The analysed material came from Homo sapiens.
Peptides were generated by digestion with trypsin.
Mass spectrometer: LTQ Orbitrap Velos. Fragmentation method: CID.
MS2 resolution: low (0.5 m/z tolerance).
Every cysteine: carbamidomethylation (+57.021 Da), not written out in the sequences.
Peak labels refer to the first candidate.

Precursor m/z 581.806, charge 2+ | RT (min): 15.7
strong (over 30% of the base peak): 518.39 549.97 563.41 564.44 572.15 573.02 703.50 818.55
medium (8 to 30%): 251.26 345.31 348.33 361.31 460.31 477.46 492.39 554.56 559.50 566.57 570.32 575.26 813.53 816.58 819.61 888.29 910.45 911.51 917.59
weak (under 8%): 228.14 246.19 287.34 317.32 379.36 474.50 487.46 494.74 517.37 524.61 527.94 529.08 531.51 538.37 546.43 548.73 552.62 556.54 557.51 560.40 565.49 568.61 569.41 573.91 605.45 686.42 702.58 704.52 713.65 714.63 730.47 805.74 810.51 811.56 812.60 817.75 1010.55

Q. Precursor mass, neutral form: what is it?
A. Mass (neutral) 1161.597 Da, computed as (m/z − 1.00728) × 2.

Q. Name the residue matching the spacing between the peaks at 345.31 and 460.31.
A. The peaks are 115.00 apart, matching aspartate (D) with residue mass 115.03.

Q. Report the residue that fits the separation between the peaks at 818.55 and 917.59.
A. A difference of 99.04 is observed; it matches valine (V), residue mass 99.07.

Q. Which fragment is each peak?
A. 477.46 y(4); 703.50 y(6); 818.55 y(7); 917.59 y(8); 538.37 y(10)++; 246.19 b(3); 345.31 b(4); 460.31 b(5); 686.42 b(7); 911.51 b(9); 1010.55 b(10); 228.14 b(3)-H2O; 317.32 a(4); 704.52 y(6) M+1; 819.61 y(7) M+1

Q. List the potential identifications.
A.
- SSAVDPEPQVK[+6.0201] - 99%

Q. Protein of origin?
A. Heterochromatin protein 1-binding protein 3 (HP1BP3, Q5SSJ5), residues 248 to 258.

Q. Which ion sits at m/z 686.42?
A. m/z 686.42 is labelled b(7), which refers to the first 7 residues (SSAVDPE), charge 1+.

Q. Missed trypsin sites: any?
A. Zero missed sites.

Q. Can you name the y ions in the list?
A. y4, y6, y7, y8 and y10.